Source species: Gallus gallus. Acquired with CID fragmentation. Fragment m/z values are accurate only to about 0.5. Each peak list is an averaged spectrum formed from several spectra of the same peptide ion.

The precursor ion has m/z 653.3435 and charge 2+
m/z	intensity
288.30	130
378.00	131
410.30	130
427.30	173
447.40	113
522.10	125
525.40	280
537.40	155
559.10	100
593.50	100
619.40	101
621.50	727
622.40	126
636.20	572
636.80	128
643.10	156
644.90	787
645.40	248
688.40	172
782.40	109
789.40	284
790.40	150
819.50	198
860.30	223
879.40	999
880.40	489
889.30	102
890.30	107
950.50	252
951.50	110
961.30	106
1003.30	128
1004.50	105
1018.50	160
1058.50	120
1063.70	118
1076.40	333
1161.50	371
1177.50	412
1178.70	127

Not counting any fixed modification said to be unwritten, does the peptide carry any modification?
Negative.

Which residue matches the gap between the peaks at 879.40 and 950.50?
Gap of 71.10 observed, consistent with residue mass 71.04 for alanine (A).

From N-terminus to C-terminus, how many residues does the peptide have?
11 residues long.

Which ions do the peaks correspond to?
mz,ion
288.30,y2 +LR
619.40,y5 +SDE
782.40,y6 +Y
879.40,y7 +P
950.50,y8 +A
1063.70,y9 +L
1177.50,y10 +N
427.30,b4
1018.50,b9
410.30,b4-17
880.40,y7 M+1
951.50,y8 M+1
1178.70,y10 M+1

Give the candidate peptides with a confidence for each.
KNLAPYSDELR
Certainty: 0.99
Not ruled out: n/a

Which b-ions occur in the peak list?
b4 and b9.

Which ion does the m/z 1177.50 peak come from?
Ion y10 is the peak at m/z 1177.50: the last 10 residues (NLAPYSDELR), charge 1+.